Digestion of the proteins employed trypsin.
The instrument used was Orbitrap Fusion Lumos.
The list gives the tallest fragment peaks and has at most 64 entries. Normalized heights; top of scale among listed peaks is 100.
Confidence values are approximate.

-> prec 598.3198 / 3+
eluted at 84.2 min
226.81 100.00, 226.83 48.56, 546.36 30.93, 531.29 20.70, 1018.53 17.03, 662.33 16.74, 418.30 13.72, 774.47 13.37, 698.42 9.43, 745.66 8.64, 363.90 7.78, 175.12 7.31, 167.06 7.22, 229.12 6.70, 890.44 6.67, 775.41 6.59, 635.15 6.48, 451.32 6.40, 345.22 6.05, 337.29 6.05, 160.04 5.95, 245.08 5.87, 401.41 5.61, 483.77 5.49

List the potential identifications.
(+304.21)-LQIDEDLMGELGR, confident

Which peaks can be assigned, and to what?
y1 at 175.12 | y3 at 345.22 | b1 at 418.30 | y5 at 531.29 | b2 at 546.36 | y6 at 662.33 | b4 at 774.47 | y7 at 775.41 | y8 at 890.44 | b6 at 1018.53

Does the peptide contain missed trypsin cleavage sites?
None were missed.

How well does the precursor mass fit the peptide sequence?
A theoretical m/z of 598.3193 puts the error at +0.8 ppm.

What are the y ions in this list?
y1, y3, y5, y6, y7 and y8.

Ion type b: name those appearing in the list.
b1, b2, b4 and b6.